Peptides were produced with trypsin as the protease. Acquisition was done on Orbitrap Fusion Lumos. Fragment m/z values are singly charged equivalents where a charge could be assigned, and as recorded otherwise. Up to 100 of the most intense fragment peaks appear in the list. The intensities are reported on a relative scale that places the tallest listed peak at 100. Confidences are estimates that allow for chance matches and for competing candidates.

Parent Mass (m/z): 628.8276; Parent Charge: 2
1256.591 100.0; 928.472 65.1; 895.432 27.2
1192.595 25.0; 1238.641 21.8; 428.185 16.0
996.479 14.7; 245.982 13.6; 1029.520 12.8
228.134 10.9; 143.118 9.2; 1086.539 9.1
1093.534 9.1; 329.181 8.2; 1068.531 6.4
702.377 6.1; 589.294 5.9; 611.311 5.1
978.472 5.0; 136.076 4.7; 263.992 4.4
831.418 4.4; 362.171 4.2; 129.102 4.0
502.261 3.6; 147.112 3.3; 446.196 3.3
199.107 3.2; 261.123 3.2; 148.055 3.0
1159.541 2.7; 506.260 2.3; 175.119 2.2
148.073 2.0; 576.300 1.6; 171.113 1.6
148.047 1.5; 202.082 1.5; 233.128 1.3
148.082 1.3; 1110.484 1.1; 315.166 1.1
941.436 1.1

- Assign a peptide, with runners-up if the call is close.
  (+57.02)-LGTPELSPTER - 85%

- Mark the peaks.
  143.118	a(1)
171.113	b(1)
175.119	y(1)
228.134	b(2)
329.181	b(3)
502.261	y(4)
506.260	y(9)-H2O^2
589.294	y(5)
702.377	y(6)
831.418	y(7)
928.472	y(8)
1029.520	y(9)
1068.531	y(10)-H2O
1086.539	y(10)